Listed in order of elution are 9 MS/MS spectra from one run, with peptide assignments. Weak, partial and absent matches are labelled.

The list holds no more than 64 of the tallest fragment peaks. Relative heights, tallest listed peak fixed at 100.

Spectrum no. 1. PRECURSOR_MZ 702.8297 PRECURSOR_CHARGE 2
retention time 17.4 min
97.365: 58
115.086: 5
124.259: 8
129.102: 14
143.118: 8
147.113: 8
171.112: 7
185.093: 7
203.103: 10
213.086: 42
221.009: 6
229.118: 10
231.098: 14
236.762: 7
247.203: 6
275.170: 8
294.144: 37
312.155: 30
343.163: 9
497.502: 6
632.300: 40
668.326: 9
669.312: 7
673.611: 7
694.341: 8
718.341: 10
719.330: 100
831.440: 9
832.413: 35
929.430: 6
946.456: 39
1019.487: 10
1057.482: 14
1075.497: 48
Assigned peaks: y1 (147.113); y2 (275.170); y6 (632.300); y7 (719.330); y8 (832.413); y9 (946.456); y10 (1075.497); b2 (231.098); y1-H2O (129.102); y9-NH3 (929.430); y10-H2O (1057.482); b2-H2O (213.086); b3-H2O (312.155); b6-H2O (668.326); b6-NH3 (669.312); a2 (203.103); internal-VE (229.118); internal-VEN (343.163)
Candidate: ETVENLSGGN[+0.9840]QQK
Est. probability: 0.80
Next best: ETVENLSGGNQ[+0.9840]QK [0.05]; none of these [0.15]
The doubt is over which residue is modified.

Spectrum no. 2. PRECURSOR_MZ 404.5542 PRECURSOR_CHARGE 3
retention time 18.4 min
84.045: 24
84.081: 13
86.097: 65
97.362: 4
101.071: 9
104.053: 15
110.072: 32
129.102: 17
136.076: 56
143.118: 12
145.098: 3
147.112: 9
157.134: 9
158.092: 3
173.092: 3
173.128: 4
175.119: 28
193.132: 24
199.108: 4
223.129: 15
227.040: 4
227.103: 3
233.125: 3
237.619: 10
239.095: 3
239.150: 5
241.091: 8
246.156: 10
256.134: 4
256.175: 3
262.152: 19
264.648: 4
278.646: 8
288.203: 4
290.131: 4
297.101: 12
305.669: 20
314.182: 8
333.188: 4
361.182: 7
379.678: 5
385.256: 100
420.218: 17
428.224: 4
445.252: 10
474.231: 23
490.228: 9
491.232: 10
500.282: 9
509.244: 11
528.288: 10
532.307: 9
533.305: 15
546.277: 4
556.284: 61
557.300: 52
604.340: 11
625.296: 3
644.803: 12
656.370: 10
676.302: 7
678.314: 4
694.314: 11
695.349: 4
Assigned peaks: y1 (175.119); y2 (288.203); y3 (385.256); y3++ (193.132); y4 (500.282); y5 (557.300); y6 (656.370); b2 (256.175); b4 (428.224); b5 (556.284); b5++ (278.646); y1-NH3 (158.092); b2-NH3 (239.150); b7-NH3 (695.349); a5 (528.288); imm. Q-NH3 (84.045); imm. L/I (86.097); imm. Q (101.071)
Candidate: VRN[+0.9840]GQVGDPIR
Est. probability: 0.95

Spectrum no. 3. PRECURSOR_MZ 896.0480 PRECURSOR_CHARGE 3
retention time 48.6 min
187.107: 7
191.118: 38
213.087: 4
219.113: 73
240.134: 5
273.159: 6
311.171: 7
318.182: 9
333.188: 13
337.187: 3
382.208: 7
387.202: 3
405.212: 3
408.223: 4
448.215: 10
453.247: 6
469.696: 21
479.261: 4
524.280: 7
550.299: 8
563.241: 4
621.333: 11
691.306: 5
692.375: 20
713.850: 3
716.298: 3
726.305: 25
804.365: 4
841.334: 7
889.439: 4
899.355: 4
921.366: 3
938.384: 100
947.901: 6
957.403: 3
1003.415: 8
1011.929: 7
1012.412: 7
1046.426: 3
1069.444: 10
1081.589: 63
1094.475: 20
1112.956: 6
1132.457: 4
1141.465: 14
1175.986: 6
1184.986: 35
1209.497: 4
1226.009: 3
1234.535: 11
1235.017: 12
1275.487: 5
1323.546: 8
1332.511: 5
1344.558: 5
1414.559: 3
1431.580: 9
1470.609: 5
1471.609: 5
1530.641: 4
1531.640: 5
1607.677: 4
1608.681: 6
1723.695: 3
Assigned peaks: y3 (333.188); y4 (448.215); y5 (563.241); y6 (726.305); y7 (841.334); y8 (938.384); y8++ (469.696); y10 (1094.475); y11 (1209.497); y12 (1323.546); y13 (1470.609); y14 (1607.677); y17++ (947.901); y18++ (1011.929); y19++ (1069.444); y20++ (1112.956); y21++ (1141.465); y22++ (1184.986); b2 (219.113); b3 (318.182); b4 (405.212); y8-NH3 (921.366); y18-NH3++ (1003.415); y21-H2O++ (1132.457); y22-H2O++ (1175.986); y23-NH3++ (1226.009); b4-H2O (387.202); a2 (191.118); internal-VS (187.107); internal-PD (213.087); y13 iso1 (1471.609); y14 iso1 (1608.681)
Candidate: FAVSGSN[+0.9840]QATDHFNDGVPDYDDASR
Est. probability: 0.95

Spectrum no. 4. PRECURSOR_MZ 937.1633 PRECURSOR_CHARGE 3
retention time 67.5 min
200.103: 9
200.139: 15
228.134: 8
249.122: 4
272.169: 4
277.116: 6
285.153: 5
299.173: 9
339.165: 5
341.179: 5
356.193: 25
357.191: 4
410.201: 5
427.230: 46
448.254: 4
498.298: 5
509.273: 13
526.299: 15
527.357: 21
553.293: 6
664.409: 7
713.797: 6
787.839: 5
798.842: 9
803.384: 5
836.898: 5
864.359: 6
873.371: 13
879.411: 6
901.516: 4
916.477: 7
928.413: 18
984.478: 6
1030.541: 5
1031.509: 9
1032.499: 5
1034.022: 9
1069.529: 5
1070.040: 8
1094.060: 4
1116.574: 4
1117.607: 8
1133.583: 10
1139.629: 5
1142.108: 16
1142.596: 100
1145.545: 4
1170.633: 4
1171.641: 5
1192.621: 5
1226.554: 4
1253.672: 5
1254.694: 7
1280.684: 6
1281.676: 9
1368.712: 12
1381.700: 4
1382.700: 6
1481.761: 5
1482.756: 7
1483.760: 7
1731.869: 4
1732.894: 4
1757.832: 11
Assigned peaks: y5 (527.357); y6 (664.409); y11 (1139.629); y12 (1253.672); y13 (1368.712); y16 (1731.869); y21++ (1094.060); y22++ (1142.596); b2 (228.134); b3 (356.193); b4 (427.230); b5 (526.299); y22-H2O++ (1133.583); b3-NH3 (339.165); b4-NH3 (410.201); b5-NH3 (509.273); a2 (200.139); internal-QA (200.103); internal-QAV (299.173); internal-PPTGSI (553.293)
Candidate: NLQAVPPTGSISYIN[+0.9840]NSTSSIHPIVAK
Est. probability: 0.75
Next best: NLQAVPPTGSISYINN[+0.9840]STSSIHPIVAK [0.10]
The doubt is over which residue is modified.

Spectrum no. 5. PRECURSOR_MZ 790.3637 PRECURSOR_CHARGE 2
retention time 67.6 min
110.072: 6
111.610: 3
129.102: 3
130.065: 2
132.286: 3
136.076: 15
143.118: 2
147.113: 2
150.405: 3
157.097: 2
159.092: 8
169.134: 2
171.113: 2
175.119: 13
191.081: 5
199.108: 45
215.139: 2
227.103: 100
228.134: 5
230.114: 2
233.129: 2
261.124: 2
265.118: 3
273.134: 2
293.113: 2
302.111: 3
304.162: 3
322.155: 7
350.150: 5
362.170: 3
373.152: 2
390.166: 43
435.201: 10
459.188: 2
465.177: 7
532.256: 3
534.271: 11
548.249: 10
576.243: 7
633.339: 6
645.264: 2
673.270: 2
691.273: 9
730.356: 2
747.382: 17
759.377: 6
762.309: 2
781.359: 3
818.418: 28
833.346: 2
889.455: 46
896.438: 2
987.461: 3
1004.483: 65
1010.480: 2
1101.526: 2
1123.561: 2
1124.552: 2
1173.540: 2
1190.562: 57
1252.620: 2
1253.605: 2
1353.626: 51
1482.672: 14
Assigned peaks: y1 (175.119); y2 (304.162); y3 (435.201); y4 (534.271); y5 (633.339); y6 (747.382); y7 (818.418); y8 (889.455); y9 (1004.483); y10 (1190.562); y11 (1353.626); y12 (1482.672); b2 (227.103); b3 (390.166); b4 (576.243); b5 (691.273); b6 (762.309); b7 (833.346); y6-NH3 (730.356); y9-NH3 (987.461); y10-NH3 (1173.540); a2 (199.108); a3 (362.170); a4 (548.249); p-H2O++ (781.359); internal-EY-CO (265.118); internal-EY (293.113); internal-YW-CO (322.155); internal-YW (350.150); internal-WDA (373.152); internal-YWD (465.177); imm. Y (136.076); imm. W (159.092)
Candidate: PEYWDAANVVMER
Est. probability: 0.99

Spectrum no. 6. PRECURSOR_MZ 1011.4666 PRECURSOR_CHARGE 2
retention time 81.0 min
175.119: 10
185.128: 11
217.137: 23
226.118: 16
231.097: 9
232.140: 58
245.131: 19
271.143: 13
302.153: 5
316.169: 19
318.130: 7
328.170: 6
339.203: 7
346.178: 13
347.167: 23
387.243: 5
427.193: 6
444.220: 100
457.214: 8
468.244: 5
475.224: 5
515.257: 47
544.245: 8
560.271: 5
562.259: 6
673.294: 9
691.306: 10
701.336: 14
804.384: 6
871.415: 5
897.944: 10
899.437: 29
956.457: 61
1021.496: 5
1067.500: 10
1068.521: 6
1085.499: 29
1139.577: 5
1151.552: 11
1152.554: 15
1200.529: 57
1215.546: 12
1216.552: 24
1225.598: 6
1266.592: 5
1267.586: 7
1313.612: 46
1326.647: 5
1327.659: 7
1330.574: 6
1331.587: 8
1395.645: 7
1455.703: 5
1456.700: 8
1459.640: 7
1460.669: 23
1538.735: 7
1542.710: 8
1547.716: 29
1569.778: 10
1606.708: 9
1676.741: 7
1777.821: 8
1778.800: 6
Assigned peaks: y1 (175.119); y2 (232.140); y3 (347.167); y4 (444.220); y5 (515.257); y6 (701.336); y8 (899.437); y9 (956.457); y10 (1085.499); y11 (1200.529); y12 (1313.612); y13 (1460.669); y14 (1547.716); y15 (1676.741); b2 (245.131); b3 (346.178); b4 (475.224); b5 (562.259); y4-NH3 (427.193); b3-H2O (328.170); b4-H2O (457.214); b5-H2O (544.245); b6-H2O (691.306); a2 (217.137); internal-TE (231.097); internal-TES (318.130)
Candidate: MLTESFLDEGPTWAPN[+0.9840]GR
Est. probability: 0.99

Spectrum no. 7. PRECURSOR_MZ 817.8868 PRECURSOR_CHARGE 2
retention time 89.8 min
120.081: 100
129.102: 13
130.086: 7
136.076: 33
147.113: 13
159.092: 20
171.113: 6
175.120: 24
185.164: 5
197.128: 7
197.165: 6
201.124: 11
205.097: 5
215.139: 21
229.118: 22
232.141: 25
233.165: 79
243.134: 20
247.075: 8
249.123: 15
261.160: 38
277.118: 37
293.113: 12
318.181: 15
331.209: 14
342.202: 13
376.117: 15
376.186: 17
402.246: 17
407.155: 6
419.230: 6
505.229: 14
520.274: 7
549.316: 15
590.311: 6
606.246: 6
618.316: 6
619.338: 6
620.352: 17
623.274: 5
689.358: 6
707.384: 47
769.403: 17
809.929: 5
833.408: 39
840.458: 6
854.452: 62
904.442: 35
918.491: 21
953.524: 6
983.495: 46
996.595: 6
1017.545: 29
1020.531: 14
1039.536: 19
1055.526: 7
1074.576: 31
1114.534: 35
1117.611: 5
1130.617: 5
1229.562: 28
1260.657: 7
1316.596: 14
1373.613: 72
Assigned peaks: y1 (175.120); y2 (232.141); y3 (331.209); y4 (402.246); y5 (549.316); y6 (620.352); y7 (707.384); y8 (854.452); y9 (983.495); y10 (1114.534); y11 (1229.562); y12 (1316.596); y13 (1373.613); b2 (261.160); b3 (318.181); a2 (233.165); internal-AV (171.113); internal-FG (205.097); internal-DM (247.075); internal-EF-CO (249.123); internal-EF (277.118); internal-DME (376.117); internal-FGSD (407.155); imm. F (120.081)
Candidate: LFGSDMEFSAFAVGR at M+1
Est. probability: 0.99

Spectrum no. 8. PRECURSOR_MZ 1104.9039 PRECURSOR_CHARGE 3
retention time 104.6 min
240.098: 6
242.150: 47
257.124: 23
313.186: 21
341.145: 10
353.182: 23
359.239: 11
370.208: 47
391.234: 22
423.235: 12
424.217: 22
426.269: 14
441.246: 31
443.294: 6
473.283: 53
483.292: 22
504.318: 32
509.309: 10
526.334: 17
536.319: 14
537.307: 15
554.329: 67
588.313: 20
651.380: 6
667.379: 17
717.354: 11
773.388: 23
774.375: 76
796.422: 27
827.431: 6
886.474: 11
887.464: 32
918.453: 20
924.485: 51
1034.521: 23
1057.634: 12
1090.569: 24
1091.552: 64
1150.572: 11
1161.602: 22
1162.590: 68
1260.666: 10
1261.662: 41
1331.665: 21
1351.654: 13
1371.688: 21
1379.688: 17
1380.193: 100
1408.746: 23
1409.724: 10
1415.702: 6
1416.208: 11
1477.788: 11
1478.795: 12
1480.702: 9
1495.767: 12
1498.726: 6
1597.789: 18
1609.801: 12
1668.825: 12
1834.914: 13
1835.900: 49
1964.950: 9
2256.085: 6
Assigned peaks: y3 (359.239); y4 (473.283); y5 (588.313); y6 (717.354); y7 (774.375); y8 (887.464); y9 (1034.521); y10 (1091.552); y11 (1162.590); y12 (1261.662); y13 (1408.746); y14 (1495.767); y15 (1609.801); y17 (1835.900); y17++ (918.453); y20 (2256.085); y24++ (1331.665); y25++ (1380.193); y26++ (1415.702); b2 (242.150); b3 (370.208); b4 (483.292); b5 (554.329); b6 (651.380); b10 (1057.634); b13 (1477.788); y25-NH3++ (1371.688); b3-NH3 (353.182); b5-H2O (536.319); b5-NH3 (537.307); a5 (526.334); internal-QQ (257.124); internal-QLA (313.186); internal-PEN (341.145); internal-PPPV (391.234); internal-QQLA (441.246); internal-PPPVL (504.318); internal-PPPVLY (667.379); y26++ iso1 (1416.208); b13 iso1 (1478.795)
Candidate: IQQLAPPPVLYEQPENSFVAGFIGEN[+0.9840]NALR
Est. probability: 0.95

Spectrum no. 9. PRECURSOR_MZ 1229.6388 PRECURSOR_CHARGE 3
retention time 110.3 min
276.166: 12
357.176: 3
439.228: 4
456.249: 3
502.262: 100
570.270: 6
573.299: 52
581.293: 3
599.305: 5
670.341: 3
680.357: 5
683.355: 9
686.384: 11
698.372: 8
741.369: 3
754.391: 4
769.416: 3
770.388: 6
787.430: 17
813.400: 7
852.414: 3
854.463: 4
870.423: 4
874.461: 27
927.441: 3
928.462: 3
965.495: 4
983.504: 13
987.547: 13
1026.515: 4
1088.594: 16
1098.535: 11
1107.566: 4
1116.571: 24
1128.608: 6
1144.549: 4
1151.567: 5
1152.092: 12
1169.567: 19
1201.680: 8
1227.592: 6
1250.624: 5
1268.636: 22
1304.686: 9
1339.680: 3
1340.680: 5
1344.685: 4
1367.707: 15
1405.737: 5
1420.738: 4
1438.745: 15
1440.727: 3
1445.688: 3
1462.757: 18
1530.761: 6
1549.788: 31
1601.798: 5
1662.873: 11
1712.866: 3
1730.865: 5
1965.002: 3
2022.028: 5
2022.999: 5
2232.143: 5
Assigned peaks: y2 (276.166); y4 (502.262); y5 (573.299); y6 (686.384); y7 (787.430); y8 (874.461); y9 (987.547); y10 (1088.594); y11 (1201.680); y12 (1304.686); y13 (1405.737); y14 (1462.757); y15 (1549.788); y16 (1662.873); b5 (599.305); b6 (698.372); b7 (813.400); b8 (870.423); b9 (983.504); b10 (1098.535); b11 (1169.567); b12 (1268.636); b13 (1367.707); b14 (1438.745); y7-H2O (769.416); b5-H2O (581.293); b6-H2O (680.357); b8-H2O (852.414); b9-H2O (965.495); b11-H2O (1151.567); b12-H2O (1250.624); b14-H2O (1420.738); internal-VEQ (357.176); internal-PIGGGG (439.228); internal-VEQV (456.249)
Candidate: ELVEQVDGLDAVVAPIGGGGM[+15.9949]ISGTCLTLSTLAPETR at M+1
Est. probability: 0.70
Next best: ELVEQVDGLDAVVAP[+15.9949]IGGGGMISGTCLTLSTLAPETR at M+1 [0.20]
The doubt is over which residue is modified.

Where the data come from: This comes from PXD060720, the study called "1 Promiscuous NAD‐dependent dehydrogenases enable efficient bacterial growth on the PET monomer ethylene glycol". The sample was sourced from Paracoccus denitrificans SD1. Recorded for this sample: material: cells. Peptides were generated by digestion with trypsin. Measured on Orbitrap Exploris 480 (HCD).